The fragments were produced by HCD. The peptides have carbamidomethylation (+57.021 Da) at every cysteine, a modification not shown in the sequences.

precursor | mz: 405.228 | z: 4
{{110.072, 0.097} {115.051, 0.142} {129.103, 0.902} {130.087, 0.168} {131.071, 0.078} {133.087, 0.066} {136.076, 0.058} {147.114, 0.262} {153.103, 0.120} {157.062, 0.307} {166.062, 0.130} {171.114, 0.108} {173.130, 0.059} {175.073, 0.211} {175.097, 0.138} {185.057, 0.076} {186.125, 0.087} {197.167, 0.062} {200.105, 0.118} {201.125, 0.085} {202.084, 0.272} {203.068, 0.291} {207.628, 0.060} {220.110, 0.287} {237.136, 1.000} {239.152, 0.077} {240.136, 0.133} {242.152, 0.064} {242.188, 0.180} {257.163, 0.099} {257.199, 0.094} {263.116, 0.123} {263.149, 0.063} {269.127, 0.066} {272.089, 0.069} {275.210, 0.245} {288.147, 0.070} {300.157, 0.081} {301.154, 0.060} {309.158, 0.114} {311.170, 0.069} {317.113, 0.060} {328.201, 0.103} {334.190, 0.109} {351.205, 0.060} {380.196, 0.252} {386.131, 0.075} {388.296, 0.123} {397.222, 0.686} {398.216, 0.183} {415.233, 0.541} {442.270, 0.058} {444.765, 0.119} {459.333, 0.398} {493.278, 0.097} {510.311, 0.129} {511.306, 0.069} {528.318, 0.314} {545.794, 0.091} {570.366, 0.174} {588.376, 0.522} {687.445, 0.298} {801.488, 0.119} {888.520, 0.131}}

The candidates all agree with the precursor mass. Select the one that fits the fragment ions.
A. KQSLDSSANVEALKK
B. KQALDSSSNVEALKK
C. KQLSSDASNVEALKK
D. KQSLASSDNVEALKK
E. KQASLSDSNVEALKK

E, i.e. KQASLSDSNVEALKK.

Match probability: 0.99
Assignments:
129.103 y1-H2O
130.087 y1-NH3
147.114 y1
173.130 int SL-CO
175.073 int SD-CO
185.057 int SD-H2O
200.105 int QA
201.125 int SL
202.084 int SN
203.068 int SD
239.152 b2-H2O
240.136 b2-NH3
242.188 int LK
257.163 b2
257.199 y2-H2O
275.210 y2
300.157 int VEA
301.154 int SNV
311.170 b3-NH3
317.113 int DSN
328.201 b3
388.296 y3
397.222 b4-H2O
415.233 b4
442.270 int EALK
444.765 y8 2+
459.333 y4
510.311 b5-H2O
528.318 b5
545.794 y10 2+
570.366 y5-H2O
588.376 y5
687.445 y6
801.488 y7
888.520 y8